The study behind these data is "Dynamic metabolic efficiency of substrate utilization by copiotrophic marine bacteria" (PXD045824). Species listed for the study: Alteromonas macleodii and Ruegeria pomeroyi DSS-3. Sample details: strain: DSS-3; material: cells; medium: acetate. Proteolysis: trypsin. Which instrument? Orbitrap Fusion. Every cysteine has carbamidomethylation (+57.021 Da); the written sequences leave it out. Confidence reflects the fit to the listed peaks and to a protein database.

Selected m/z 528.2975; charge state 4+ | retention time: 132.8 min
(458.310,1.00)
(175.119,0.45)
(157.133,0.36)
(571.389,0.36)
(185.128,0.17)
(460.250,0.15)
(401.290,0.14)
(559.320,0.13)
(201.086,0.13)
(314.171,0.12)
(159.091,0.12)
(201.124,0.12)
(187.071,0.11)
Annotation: 157.133 [a2], 175.119 [y1], 185.128 [b2], 187.071 [int(DA)], 201.086 [int(AE)], 314.171 [b3], 401.290 [y3], 458.310 [y4], 571.389 [y5]
Plausible peptides:
1. LAELDAEAEKADVAILGLIR	45%
2. LAELDAEAEKADVALLGLIR	45%
Neutral mass: 2109.161 Da